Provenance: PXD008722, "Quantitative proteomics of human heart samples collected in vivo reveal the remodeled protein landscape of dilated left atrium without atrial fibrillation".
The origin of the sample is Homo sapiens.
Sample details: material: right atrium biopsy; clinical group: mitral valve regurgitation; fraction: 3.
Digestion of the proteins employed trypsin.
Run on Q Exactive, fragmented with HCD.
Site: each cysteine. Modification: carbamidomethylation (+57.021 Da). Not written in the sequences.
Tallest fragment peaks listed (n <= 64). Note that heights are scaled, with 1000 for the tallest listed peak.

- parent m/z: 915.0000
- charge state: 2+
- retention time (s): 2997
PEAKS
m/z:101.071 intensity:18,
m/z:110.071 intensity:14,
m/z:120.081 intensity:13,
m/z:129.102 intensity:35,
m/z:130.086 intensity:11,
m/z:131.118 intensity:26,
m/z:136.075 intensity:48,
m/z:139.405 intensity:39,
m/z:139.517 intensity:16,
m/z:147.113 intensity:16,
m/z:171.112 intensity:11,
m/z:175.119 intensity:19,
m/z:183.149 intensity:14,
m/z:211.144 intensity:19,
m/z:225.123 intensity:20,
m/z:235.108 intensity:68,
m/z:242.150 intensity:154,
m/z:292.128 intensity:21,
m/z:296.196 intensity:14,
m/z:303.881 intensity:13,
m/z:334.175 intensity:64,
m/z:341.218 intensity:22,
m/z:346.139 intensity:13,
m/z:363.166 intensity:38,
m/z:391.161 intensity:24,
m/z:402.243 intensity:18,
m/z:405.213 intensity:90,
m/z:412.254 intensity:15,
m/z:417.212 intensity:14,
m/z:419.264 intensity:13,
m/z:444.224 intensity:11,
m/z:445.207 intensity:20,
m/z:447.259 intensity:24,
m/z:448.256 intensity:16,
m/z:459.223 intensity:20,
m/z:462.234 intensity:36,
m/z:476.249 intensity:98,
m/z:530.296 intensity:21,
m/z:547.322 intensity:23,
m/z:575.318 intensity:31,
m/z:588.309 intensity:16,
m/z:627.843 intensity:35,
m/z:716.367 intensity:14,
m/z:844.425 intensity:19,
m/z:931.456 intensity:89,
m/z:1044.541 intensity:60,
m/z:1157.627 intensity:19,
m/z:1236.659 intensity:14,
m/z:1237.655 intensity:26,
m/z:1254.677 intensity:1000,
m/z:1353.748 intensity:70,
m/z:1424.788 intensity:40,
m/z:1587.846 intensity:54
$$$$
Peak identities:
m/z 175.119: y1
m/z 402.243: y4
m/z 588.309: y6
m/z 716.367: y7
m/z 844.425: y8
m/z 931.456: y9
m/z 1044.541: y10
m/z 1157.627: y11
m/z 1254.677: y12
m/z 627.843: y12++
m/z 1353.748: y13
m/z 1424.788: y14
m/z 1587.846: y15
m/z 242.150: b2
m/z 405.213: b3
m/z 476.249: b4
m/z 575.318: b5
m/z 1236.659: y12-H2O
m/z 1237.655: y12-NH3
m/z 225.123: b2-NH3
m/z 459.223: b4-NH3
m/z 448.256: a4
m/z 547.322: a5
m/z 171.112: int. AV
m/z 183.149: int. PI-CO
m/z 211.144: int. PI
m/z 235.108: int. YA
m/z 292.128: int. QY
m/z 334.175: int. YAV
m/z 363.166: int. QYA
m/z 462.234: int. QYAV
m/z 101.071: immonium Q
m/z 136.075: immonium Y
Possible peptides:
  LQYAVPIISQQGEVAGR (prob. 0.99)
Mods: none
Formula: C81H133N23O25
Monoisotopic mass: 1827.9843 Da
Explained intensity: 86%
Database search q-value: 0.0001
Source protein: Kinesin-like protein KIF13A (KIF13A, Q9H1H9)
Observed mass: 1827.985 Da
Order not fixed by the main ion series: L1-Q2, G12-E13, V14-G16